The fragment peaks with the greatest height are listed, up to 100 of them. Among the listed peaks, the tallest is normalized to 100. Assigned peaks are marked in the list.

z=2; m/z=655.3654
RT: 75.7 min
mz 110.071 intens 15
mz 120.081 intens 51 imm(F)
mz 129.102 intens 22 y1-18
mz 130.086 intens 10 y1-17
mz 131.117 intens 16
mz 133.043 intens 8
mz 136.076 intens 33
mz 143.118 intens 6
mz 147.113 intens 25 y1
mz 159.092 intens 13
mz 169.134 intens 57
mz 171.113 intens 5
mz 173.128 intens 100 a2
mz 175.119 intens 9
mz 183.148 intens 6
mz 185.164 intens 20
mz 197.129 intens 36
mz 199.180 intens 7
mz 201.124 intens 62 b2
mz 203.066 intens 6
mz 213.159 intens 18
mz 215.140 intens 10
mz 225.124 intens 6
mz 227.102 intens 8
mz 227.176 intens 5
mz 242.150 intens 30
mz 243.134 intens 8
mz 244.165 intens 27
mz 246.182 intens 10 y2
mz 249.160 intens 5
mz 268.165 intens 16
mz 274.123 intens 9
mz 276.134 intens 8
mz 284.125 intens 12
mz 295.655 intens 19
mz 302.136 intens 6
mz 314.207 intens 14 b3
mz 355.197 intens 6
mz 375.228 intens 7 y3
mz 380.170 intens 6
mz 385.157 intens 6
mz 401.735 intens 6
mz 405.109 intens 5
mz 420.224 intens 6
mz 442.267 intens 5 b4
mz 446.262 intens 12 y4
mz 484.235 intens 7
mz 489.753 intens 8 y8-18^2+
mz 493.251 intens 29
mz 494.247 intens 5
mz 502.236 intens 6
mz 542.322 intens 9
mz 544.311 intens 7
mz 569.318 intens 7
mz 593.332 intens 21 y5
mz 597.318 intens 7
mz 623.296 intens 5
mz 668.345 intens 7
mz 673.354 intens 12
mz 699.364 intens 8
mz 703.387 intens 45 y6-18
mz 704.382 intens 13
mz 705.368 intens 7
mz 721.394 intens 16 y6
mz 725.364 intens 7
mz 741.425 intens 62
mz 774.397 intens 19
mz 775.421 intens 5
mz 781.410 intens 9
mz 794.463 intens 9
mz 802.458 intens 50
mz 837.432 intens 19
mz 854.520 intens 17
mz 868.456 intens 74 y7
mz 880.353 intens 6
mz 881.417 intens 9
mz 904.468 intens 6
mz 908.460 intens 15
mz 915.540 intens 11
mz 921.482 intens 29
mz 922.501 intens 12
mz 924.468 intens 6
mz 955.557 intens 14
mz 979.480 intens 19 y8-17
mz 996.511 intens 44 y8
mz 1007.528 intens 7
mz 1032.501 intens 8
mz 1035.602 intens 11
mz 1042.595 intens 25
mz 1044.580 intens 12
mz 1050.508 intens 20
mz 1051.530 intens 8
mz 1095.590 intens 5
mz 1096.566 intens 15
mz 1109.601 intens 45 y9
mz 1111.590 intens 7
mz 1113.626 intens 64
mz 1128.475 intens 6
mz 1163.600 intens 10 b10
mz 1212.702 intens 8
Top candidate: SILQFQFAEVK [0.99]
PTMs: none
Formula: C62H96N14O17
Calculated monoisotopic mass: 1308.7078 Da
Mass error: +6.5 ppm
Explained intensity: 35%
Cleavages seen: 9 of 10
Protein match: Leucine-rich repeat flightless-interacting protein 1 (Lrrfip1, Q3UZ39)
Position in protein: 172-182
Specificity: one end was not made by the enzyme

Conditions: Sampled organism(s): Mus musculus. The sample: material: primary myoblasts; genotype: floxed control (Tnf flox); time: 2 days differentiation; extract: cytoplasmic protein fraction. Proteins were digested with trypsin. Spectra were recorded on Orbitrap Exploris 480 using HCD fragmentation.